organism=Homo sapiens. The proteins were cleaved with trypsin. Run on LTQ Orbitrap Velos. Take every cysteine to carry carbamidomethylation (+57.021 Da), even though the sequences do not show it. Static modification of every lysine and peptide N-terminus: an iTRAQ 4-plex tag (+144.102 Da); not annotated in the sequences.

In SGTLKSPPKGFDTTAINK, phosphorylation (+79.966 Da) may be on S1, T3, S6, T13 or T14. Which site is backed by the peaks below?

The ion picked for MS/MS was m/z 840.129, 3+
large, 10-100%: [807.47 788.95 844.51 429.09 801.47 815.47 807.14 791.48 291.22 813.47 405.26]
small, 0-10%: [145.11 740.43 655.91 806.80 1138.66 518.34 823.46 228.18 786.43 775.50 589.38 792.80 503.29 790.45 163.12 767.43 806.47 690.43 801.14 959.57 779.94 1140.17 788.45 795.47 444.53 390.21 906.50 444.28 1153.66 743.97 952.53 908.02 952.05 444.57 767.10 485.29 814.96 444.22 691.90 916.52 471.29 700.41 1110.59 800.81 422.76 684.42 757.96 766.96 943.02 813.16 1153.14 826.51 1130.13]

The evidence from b(3)+ at 390.21, b(4)+ at 503.29 and b(5)+ at 775.50 fits S6 and not T3. Fits S6, not S1: b(3)+ at 390.21, b(4)+ at 503.29 and b(5)+ at 775.50. A fit to y(11)++ at 740.43, y(12)++ at 788.95 and y(6)+ at 791.48 is obtained with S6 and not with T13. The site turns out to be S6: SGTLKS(+79.97)PPKGFDTTAINK.

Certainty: 0.99
Annotated peaks:
- 145.11: cleaved tag
- 291.22: y(1)+
- 390.21: b(3)+
- 405.26: y(2)+
- 422.76: b(6)-H3PO4++
- 471.29: b(7)-H3PO4++
- 485.29: b(4)-H2O+
- 503.29: b(4)+
- 518.34: y(3)+
- 589.38: y(4)+
- 655.91: b(9)-H3PO4++
- 684.42: b(10)-H3PO4++
- 690.43: y(5)+
- 691.90: y(10)++
- 740.43: y(11)++
- 757.96: b(11)-H3PO4++
- 775.50: b(5)+
- 779.94: y(12)-H2O++
- 786.43: int PPKGFD
- 788.95: y(12)++
- 791.48: y(6)+
- 807.47: parent-H3PO4+++
- 815.47: b(12)-H3PO4++
- 823.46: y(13)-H3PO4++
- 844.51: b(6)-H3PO4+
- 906.50: y(7)+
- 916.52: b(14)-H3PO4++
- 952.05: b(15)-H3PO4++
- 959.57: y(14)-H3PO4++
- 1110.59: y(9)+